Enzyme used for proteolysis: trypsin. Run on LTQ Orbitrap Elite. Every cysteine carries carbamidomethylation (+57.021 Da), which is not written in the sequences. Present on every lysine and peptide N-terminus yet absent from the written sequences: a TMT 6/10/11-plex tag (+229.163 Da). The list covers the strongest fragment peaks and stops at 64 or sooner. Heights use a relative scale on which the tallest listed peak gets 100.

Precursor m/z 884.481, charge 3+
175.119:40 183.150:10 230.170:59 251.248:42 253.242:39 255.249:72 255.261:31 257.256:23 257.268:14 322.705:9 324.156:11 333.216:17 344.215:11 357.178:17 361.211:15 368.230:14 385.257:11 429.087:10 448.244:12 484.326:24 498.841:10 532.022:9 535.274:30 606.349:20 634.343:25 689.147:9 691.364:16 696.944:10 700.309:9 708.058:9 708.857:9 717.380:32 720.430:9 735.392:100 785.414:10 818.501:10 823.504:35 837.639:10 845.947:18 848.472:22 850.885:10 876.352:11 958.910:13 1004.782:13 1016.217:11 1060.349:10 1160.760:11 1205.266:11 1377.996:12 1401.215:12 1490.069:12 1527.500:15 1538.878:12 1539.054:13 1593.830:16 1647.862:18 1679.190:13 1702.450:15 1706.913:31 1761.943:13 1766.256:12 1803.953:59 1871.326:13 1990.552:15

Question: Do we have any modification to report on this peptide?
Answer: No.

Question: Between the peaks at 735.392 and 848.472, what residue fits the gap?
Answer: The residue mass of leucine or isoleucine (L/I) is 113.084, which matches the gap of 113.080.

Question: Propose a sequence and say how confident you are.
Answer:
  MSSVTIPPPECMLRPLEVPLR, probability 0.99

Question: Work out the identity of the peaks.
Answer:
* 175.12 = y1
* 230.17 = intact tag
* 324.16 = internal PPE
* 333.22 = a1
* 361.21 = b1
* 368.23 = y3-17
* 385.26 = y3
* 448.24 = b2
* 484.33 = y4
* 535.27 = b3
* 606.35 = a4
* 634.34 = b4
* 717.38 = b5-18
* 735.39 = b5
* 823.50 = y7
* 848.47 = b6
* 1706.91 = y14
* 1803.95 = y15